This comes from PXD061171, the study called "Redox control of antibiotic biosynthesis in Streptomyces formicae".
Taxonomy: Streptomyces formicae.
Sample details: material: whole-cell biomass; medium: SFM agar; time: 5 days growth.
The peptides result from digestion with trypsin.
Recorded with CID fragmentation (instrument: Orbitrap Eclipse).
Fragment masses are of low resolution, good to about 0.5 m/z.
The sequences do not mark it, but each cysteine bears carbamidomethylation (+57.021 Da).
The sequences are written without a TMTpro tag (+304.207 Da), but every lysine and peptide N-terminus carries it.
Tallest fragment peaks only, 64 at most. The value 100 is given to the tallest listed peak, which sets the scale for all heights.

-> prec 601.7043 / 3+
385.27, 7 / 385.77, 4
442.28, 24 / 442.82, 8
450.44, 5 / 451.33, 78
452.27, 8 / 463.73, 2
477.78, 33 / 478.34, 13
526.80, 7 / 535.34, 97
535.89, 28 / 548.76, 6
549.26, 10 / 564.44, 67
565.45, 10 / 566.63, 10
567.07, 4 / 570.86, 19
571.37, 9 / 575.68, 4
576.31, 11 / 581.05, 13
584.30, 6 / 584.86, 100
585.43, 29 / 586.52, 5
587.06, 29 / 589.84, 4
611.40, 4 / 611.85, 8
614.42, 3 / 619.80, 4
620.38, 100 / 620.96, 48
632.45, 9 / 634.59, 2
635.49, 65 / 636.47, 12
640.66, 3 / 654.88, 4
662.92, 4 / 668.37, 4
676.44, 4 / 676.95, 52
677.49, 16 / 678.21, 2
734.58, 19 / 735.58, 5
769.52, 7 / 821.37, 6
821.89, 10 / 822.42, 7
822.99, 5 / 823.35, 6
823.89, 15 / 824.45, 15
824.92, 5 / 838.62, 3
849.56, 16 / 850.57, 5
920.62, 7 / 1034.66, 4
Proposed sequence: LTLHNADVALK (prob. 99%)
PTMs: only the fixed ones; Mass error: -0.0 ppm; Bonds covered: 8 of 10; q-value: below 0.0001; Protein match: Putative secreted protease (KY5_3060c, A0A291Q939); Residues: 736-746; Taxon: Streptomyces formicae; Neutral mass: 1802.091 Da; Residues whose order the peaks leave open: L1-L3
Labelled peaks:
b5(2+) 442.28
y1 451.33
y1+i 452.27
b6(2+) 477.78
b7(2+) 535.34
y2 564.44
y2+i 565.45
b8(2+) 584.86
b3-H2O 614.42
b9(2+) 620.38
b3 632.45
y3 635.49
y3+i 636.47
b10(2+) 676.95
y4 734.58
y4+i 735.58
b4 769.52
y5 849.56
y5+i 850.57
y6 920.62
y7 1034.66